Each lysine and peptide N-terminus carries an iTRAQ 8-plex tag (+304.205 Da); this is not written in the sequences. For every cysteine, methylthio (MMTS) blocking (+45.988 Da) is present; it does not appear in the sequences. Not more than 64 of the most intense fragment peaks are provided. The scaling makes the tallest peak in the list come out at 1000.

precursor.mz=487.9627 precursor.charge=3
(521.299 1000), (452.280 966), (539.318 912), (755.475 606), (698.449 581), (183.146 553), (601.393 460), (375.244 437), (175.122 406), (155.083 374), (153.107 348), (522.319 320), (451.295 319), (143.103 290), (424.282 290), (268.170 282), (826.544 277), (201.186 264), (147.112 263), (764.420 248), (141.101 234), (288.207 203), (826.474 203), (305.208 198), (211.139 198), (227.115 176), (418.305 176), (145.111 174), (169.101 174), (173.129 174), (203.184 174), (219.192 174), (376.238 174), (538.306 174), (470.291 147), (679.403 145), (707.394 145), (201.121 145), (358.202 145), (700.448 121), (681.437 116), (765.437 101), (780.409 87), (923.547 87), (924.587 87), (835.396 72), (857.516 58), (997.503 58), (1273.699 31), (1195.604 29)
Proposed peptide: FSPAGPILSIR
Probability: 0.99
Modified residues: only the fixed ones; Chemical formula: C61[13C]7H112N17[15N]O17; Theoretical neutral mass: 1460.8658 Da; Intensity explained: 52%; Order not fixed by the main ion series: P3-A4, I7-S9
Annotation: 175.122 -> y1, 288.207 -> y2, 601.393 -> y5, 698.449 -> y6, 755.475 -> y7, 452.280 -> b1, 539.318 -> b2, 707.394 -> b4, 764.420 -> b5, 358.202 -> y3-NH3, 681.437 -> y6-NH3, 521.299 -> b2-H2O, 424.282 -> a1, 679.403 -> a4, 155.083 -> int GP, 173.129 -> int LS-CO, 201.121 -> int LS

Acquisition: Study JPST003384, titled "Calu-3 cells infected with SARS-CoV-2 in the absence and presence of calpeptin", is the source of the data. The sample derives from Homo sapiens. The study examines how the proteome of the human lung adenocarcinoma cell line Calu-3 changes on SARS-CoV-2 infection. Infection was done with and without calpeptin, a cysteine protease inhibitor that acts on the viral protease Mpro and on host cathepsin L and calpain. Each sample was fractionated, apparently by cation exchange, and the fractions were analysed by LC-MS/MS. Sample details: strain: Calu-3; material: cells. Protein digestion was performed with trypsin. Source instrument: TripleTOF 5600.